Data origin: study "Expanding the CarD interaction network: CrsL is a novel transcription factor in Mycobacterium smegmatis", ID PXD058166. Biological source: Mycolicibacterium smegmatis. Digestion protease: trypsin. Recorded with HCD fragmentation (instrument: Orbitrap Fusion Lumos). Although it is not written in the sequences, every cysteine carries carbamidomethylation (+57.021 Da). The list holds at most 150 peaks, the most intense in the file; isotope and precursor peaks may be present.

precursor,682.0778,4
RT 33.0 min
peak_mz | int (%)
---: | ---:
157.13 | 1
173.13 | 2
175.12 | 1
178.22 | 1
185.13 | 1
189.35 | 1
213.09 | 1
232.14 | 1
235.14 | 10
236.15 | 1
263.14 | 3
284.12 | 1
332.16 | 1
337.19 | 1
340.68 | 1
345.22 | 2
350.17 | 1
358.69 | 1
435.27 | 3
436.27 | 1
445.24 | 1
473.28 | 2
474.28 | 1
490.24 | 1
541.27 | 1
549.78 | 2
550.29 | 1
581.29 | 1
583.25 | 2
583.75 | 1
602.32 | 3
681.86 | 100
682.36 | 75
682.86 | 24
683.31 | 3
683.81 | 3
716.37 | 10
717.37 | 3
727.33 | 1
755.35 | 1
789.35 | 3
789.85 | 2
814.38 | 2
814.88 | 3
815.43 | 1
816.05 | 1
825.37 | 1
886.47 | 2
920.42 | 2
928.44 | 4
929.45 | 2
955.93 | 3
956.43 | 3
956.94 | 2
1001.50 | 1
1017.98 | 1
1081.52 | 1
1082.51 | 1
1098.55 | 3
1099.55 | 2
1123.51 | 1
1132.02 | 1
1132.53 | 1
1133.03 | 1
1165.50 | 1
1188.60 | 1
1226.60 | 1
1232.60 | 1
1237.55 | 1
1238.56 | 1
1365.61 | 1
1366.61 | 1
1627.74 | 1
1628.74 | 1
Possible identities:
1) YVSITGAGHFAHEEQPDAVNEQLGR, probability 99%
Formula: C118H177N35O40
Theoretical neutral mass: 2724.2892 Da
Precursor mass error: -2.6 ppm
Explained intensity: 24%
Bonds covered: 14 of 24
From protein: Epoxide hydrolase EphE (ephE, I7FMD4)
Protein positions: 285-309
Taxon: Mycolicibacterium smegmatis
Observed mass: 2724.282 Da
Ion assignments: 235.14 -> a2 | 716.37 -> y6 | 956.43 -> b18^2+ M+1 | 955.93 -> b18^2+ | 1098.55 -> y10 | 263.14 -> b2 | 814.88 -> b15^2+ M+1 | 602.32 -> y5 | 717.37 -> y6 M+1 | 473.28 -> y4 | 920.42 -> b17^2+ | 814.38 -> b15^2+ | 1099.55 -> y10 M+1 | 549.78 -> y10^2+ | 886.47 -> y8 | 956.94 -> b18^2+ M+2 | 345.22 -> y3 | 232.14 -> y2 | 284.12 -> int. PDA | 815.43 -> y7 | 175.12 -> y1 | 1132.53 -> y21^2+ M+1 | 1132.02 -> y21^2+ | 236.15 -> a2 M+1 | 213.09 -> int. PD | 1001.50 -> y9 | 541.27 -> y10-17^2+ | 1123.51 -> y21-17^2+ | 1133.03 -> y21^2+ M+2 | 332.16 -> b3-18 | 350.17 -> b3 | 358.69 -> y6^2+ | 1226.60 -> y11 | 474.28 -> y4 M+1 | 445.24 -> b4-18 | 1627.74 -> b15 | 1628.74 -> b15 M+1